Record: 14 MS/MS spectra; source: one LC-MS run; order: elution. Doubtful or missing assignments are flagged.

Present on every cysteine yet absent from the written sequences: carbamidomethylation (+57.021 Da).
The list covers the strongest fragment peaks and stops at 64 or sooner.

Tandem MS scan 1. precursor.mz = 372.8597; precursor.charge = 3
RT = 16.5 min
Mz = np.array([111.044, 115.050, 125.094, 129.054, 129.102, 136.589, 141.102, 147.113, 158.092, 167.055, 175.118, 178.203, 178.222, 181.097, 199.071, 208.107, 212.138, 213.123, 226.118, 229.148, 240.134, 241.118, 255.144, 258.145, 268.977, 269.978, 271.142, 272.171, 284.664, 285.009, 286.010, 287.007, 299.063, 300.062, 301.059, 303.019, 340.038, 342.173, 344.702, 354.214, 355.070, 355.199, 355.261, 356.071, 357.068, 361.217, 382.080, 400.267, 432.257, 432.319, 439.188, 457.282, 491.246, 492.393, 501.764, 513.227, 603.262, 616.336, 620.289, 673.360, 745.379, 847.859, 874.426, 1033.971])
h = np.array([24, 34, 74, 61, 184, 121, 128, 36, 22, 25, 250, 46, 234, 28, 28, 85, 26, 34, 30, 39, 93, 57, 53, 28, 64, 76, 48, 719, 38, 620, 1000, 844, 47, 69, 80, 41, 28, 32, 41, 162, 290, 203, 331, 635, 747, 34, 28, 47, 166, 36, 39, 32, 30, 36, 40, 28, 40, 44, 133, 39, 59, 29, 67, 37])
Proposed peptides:
  KEESEK(+114.04)PR, probability 0.65
  K(+114.04)EESEKPR, probability 0.35
The site of the modification is ambiguous.
Ion assignments for the leading candidate:
136.589	y2^2+
158.092	y1-NH3
175.118	y1
240.134	b2-H2O
241.118	b2-NH3
255.144	y2-NH3
258.145	b2
272.171	y2
603.262	b5

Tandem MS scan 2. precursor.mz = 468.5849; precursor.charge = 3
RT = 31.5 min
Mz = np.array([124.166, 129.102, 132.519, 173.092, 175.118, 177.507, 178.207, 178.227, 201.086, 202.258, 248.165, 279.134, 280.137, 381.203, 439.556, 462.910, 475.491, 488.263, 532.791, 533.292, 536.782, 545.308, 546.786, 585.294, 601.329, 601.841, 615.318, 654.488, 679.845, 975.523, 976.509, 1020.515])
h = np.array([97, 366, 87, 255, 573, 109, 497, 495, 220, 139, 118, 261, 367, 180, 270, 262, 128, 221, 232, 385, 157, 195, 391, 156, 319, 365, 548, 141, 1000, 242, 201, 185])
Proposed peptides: unknown

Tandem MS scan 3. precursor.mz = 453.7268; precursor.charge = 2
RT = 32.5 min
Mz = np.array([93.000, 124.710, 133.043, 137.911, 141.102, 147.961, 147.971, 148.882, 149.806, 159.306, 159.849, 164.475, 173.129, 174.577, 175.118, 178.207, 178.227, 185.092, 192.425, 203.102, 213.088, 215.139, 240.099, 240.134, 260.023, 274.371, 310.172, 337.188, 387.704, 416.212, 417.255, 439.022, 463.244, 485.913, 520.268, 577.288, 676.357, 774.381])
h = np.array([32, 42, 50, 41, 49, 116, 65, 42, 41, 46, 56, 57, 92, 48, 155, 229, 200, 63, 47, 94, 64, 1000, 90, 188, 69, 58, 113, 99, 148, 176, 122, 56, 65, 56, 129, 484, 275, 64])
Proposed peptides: unknown

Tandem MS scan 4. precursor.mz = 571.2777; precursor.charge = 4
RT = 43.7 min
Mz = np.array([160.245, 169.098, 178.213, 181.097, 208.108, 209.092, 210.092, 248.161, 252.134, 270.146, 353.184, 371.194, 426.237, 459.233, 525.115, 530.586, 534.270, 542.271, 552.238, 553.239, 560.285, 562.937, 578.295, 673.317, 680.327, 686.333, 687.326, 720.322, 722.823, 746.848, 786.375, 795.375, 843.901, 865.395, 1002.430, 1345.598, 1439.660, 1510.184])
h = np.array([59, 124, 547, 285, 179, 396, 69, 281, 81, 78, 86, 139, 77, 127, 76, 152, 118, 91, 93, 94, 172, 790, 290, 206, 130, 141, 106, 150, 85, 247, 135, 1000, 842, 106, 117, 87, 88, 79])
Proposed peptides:
  QPPATTPPFK(+114.04)THCQEAETK, probability 0.90
Ion assignments:
169.098	int(PA)
208.108	b2-H2O
209.092	b2-NH3
248.161	y2
252.134	int(PAT-H2O)
270.146	int(PAT)
371.194	int(PATT)
530.586	y12^3+
552.238	y9^2+
562.937	y13^3+
578.295	b6-H2O
673.317	y10^2+
686.333	y17^3+
687.326	y6-H2O
746.848	y11^2+
786.375	y12-H2O^2+
795.375	y12^2+
843.901	y13^2+
1002.430	y8

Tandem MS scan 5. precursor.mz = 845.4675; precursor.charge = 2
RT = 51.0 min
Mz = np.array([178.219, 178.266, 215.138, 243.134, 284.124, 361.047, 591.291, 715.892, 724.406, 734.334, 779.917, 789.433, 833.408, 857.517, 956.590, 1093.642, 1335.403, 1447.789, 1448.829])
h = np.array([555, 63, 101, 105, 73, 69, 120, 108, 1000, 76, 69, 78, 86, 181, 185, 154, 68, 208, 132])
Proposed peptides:
  IEPADAHVLQK(+114.04)NLK, probability 0.85
  other, probability 0.15
Ion assignments:
215.138	a2
243.134	b2
284.124	int(PAD)
591.291	int(PADAHV)
715.892	y12-NH3^2+
724.406	y12^2+
734.334	b7
779.917	y13-H2O^2+
833.408	b8
857.517	y6
956.590	y7
1093.642	y8
1447.789	y12

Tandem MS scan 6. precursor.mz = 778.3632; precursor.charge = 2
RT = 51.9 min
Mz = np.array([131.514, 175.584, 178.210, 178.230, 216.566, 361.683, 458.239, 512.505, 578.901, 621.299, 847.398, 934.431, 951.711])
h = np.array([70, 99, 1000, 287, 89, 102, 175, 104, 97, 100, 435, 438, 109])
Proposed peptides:
  MTFK(+114.04)SPEYPEGR, probability 0.90
Ion assignments:
458.239	y4
621.299	y5
847.398	y7
934.431	y8

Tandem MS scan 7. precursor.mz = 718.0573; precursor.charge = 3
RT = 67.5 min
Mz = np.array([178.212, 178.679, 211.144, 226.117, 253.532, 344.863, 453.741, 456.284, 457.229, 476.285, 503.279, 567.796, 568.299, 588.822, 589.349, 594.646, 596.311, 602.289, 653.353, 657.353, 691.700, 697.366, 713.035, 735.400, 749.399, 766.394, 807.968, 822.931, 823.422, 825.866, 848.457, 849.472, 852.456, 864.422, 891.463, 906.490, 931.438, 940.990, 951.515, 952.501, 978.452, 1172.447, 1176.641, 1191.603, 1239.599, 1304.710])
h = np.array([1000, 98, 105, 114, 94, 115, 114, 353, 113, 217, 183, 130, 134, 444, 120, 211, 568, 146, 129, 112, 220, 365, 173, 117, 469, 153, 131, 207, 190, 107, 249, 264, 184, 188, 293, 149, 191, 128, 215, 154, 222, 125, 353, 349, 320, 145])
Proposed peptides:
  DLGHDRVLVEGIVCISK(+114.04)K, probability 0.70
  DLGHDRVLVEGIVCISKK(+114.04), probability 0.20
The site of the modification is ambiguous.
Ion assignments for the leading candidate:
453.741	b8^2+
476.285	y3
503.279	b9^2+
567.796	b10^2+
568.299	b10^2+ 13C
596.311	b11^2+
749.399	y5
807.968	y13^2+
848.457	y6
906.490	b8
1191.603	b11
1304.710	b12

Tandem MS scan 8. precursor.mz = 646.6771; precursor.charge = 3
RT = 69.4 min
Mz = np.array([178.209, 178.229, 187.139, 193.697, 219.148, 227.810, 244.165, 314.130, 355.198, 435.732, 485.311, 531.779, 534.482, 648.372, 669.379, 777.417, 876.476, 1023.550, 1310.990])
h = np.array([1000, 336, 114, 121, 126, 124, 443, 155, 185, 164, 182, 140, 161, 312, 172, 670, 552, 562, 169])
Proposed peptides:
  QKDMAK(+114.04)VFVEYIQPK, probability 0.50
  QK(+114.04)DMAKVFVEYIQPK, probability 0.40
The site of the modification is ambiguous.
Ion assignments for the leading candidate:
244.165	y2
355.198	y3-NH3
485.311	y4
531.779	b8^2+
648.372	y5
777.417	y6
876.476	y7
1023.550	y8

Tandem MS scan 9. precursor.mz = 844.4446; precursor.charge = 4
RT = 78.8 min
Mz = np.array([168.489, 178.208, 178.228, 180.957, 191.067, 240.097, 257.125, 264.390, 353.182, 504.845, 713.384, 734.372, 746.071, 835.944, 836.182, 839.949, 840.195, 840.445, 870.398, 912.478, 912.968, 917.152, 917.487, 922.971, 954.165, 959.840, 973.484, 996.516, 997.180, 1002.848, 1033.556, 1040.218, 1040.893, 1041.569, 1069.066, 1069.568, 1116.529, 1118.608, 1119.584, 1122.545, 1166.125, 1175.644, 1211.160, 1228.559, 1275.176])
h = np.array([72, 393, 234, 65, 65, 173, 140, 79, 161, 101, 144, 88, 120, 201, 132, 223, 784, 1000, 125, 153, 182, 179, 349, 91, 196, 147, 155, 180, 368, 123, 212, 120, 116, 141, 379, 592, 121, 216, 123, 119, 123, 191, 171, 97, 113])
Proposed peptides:
  QQLQQAEEALVAK(+114.04)QEVIDKLKEEAEQHK, probability 0.80
  other, probability 0.20
Ion assignments:
240.097	b2-NH3
257.125	b2
353.182	b3-NH3
746.071	y18^3+
839.949	precursor-H2O^4+
840.195	precursor-NH3^4+
840.445	b14^2+
870.398	y7
912.478	y15^2+
917.152	y23^3+
917.487	y23^3+ 13C
959.840	y24^3+
1033.556	y16^2+
1040.218	y26^3+
1069.066	y17^2+
1069.568	y17^2+ 13C
1118.608	y18^2+
1122.545	b10-NH3
1166.125	y19-H2O^2+
1275.176	y21^2+

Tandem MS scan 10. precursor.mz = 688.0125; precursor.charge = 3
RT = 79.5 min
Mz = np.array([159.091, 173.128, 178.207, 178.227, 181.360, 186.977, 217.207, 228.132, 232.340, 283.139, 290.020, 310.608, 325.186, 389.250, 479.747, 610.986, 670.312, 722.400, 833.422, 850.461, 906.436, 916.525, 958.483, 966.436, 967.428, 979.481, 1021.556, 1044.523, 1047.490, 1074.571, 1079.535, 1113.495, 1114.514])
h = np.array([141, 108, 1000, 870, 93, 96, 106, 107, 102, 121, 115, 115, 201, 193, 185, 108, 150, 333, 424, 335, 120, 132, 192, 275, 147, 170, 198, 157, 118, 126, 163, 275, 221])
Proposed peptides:
  GKFQDNFEFVQWFK(+114.04)K, probability 0.45
  GKFQDNFEFVQWFKK(+114.04), probability 0.40
The site of the modification is ambiguous.
Ion assignments for the leading candidate:
159.091	imm W
389.250	y2
722.400	y4
833.422	y5-NH3
850.461	y5
966.436	b8
1113.495	b9

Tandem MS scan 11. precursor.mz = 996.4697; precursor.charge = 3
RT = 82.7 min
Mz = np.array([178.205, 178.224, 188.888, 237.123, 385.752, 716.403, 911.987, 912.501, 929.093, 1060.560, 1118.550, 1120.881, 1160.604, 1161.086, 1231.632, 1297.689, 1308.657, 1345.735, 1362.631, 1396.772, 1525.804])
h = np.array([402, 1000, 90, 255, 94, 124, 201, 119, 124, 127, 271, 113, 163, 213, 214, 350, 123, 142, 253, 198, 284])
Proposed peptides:
  TYGGCEGPDAMYVK(+114.04)LISSDGHEFIVK, probability 0.60
  other, probability 0.40
Ion assignments:
237.123	a2
1118.550	y10
1160.604	y20^2+
1231.632	y11
1362.631	b24-H2O^2+

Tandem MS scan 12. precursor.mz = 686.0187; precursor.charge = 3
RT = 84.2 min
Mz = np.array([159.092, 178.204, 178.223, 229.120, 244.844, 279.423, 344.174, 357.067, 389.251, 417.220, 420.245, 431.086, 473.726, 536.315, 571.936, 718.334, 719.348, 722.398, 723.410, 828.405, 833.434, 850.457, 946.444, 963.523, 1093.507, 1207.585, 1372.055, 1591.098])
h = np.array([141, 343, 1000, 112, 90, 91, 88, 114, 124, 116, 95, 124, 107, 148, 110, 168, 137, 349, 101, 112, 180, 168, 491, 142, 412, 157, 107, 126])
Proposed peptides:
  GRFQDNLDFIQWFK(+114.04)K, probability 0.95
  GRFQDNLDFIQWFKK(+114.04), probability 0.05
The site of the modification is ambiguous.
Ion assignments for the leading candidate:
159.092	imm W
229.120	int(LD)
344.174	b3-NH3
389.251	y2
417.220	y5-NH3^2+
473.726	b8^2+
536.315	y3
718.334	b6
722.398	y4
833.434	y5-NH3
850.457	y5
946.444	b8
963.523	y6
1093.507	b9

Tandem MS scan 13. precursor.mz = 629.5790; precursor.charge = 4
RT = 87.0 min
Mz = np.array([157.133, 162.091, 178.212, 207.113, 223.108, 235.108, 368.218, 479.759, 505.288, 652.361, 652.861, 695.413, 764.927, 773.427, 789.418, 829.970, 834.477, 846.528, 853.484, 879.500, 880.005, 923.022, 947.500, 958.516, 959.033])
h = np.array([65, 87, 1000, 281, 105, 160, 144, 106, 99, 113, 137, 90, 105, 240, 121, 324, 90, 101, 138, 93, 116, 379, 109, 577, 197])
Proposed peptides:
  FSDSYASVIK(+114.04)ALEHSALAINHK, probability 0.90
Ion assignments:
207.113	a2
235.108	b2
652.361	y12^2+
652.861	y12^2+ 13C
695.413	y6
764.927	y13-NH3^2+
773.427	y13^2+
829.970	y14^2+
853.484	y8
879.500	y15^2+
880.005	y15^2+ 13C
923.022	y16^2+

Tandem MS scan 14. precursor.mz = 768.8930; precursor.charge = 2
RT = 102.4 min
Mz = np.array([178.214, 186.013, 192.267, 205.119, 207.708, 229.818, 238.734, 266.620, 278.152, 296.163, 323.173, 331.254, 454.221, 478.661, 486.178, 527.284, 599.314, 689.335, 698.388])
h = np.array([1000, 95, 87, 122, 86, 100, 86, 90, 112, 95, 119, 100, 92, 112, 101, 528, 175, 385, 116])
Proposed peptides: no peptide assigned

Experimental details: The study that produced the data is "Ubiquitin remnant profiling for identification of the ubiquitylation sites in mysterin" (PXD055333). This sample is of Homo sapiens origin. Recorded for this sample: strain: HEK293T; material: cells; genotype: mysterin wild type overexpression; extract: K-ε-GG ubiquitin remnant peptide enrichment. Protease: trypsin. The fragmentation method was HCD, and the measurements were made on Orbitrap Fusion Lumos.